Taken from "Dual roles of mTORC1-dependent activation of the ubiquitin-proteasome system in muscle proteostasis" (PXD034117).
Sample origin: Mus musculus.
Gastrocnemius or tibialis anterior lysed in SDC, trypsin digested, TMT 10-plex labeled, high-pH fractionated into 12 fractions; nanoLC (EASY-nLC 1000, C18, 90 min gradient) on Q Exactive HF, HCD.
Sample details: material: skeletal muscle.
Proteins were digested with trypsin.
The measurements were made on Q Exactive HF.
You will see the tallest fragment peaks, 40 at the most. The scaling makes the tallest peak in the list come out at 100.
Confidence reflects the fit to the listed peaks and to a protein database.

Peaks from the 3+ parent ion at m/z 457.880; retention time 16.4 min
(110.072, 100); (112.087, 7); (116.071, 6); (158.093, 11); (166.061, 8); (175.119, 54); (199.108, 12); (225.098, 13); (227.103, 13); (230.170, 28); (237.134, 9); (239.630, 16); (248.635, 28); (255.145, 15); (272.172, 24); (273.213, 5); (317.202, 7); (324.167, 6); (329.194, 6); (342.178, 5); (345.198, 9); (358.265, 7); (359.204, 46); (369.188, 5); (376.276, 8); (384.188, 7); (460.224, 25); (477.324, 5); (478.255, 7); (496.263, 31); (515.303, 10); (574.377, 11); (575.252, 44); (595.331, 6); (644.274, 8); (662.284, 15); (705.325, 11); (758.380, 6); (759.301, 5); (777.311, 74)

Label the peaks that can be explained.
110.072 [imm(H)], 777.311 [b5], 175.119 [y1], 359.204 [y3], 575.252 [b3], 496.263 [y4], 248.635 [y4^2+], 230.170 [intact tag], 460.224 [b2], 272.172 [y2], 239.630 [y4-H2O^2+], 662.284 [b4], 255.145 [y2-NH3], 225.098 [internal-HS], 158.093 [y1-NH3], 345.198 [b1], 237.134 [internal-VH], 644.274 [b4-H2O], 112.087 [imm(R-NH3)], 317.202 [a1], 478.255 [y4-H2O], 324.167 [internal-VHS], 595.331 [y5], 342.178 [y3-NH3], 759.301 [b5-H2O]

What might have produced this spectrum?
- (tmt)-DDDSDVHSPR, 0.90

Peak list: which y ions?
y1, y2, y3, y4 and y5.

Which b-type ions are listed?
b1, b2, b3, b4 and b5.

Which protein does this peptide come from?
Sorbin and SH3 domain-containing protein 1 (Sorbs1, Q62417), residues 243 to 252.

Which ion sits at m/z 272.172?
That's y2 at m/z 272.172, in other words the last 2 residues (PR), charge 1+.